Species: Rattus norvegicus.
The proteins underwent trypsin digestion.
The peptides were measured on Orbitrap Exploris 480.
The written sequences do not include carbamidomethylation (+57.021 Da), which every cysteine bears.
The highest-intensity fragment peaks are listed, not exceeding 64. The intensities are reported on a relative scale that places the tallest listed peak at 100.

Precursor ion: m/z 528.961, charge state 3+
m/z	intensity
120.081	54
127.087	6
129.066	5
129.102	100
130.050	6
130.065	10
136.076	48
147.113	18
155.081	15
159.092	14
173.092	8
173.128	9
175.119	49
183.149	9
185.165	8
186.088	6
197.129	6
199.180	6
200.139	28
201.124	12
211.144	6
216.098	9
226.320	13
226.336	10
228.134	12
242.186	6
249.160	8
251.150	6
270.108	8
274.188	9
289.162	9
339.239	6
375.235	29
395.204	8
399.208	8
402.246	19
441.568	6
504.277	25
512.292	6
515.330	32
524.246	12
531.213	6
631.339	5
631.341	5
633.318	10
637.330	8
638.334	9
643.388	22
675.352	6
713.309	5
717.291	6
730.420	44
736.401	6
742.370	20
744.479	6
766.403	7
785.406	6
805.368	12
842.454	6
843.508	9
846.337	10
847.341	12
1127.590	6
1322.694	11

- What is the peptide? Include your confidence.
  IKDAEGQISQLLNR - 99%

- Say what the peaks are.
  175.119 y1; 289.162 y2; 402.246 y3; 515.330 y4; 643.388 y5; 730.420 y6; 843.508 y7; 736.401 y13++; 242.186 b2; 742.370 b7
Probably mixed in: RDDGSWEVIEGYR (3+), giving 395.204 y3; 524.246 y4; 531.213 b5; 637.330 y5; 717.291 b6; 846.337 b7